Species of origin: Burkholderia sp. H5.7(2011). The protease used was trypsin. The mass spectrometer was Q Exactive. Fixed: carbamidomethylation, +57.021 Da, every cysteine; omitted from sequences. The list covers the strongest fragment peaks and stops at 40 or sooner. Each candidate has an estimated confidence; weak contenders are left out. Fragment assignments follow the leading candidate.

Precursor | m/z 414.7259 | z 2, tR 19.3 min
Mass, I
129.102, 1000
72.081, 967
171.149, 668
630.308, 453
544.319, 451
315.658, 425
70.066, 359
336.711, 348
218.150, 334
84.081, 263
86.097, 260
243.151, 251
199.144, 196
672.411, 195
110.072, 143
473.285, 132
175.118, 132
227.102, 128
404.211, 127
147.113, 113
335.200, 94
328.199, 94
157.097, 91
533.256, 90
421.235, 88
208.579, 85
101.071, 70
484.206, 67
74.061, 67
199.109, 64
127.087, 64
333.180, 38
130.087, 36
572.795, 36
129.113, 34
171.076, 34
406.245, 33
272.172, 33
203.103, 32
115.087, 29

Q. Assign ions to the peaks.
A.
y1+ 147.113
y2+ 218.150
y3+ 333.180
y4+ 404.211
y5+ 533.256
y6+ 630.308
y6++ 315.658
b2+ 199.144
y1-H2O+ 129.102
y1-NH3+ 130.087
a2+ 171.149
PE-CO internal 199.109
PE internal 227.102
PEADA internal 484.206
imm P 70.066
imm V 72.081
imm K-NH3 84.081

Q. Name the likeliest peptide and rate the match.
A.
- VVPEADAK - 99%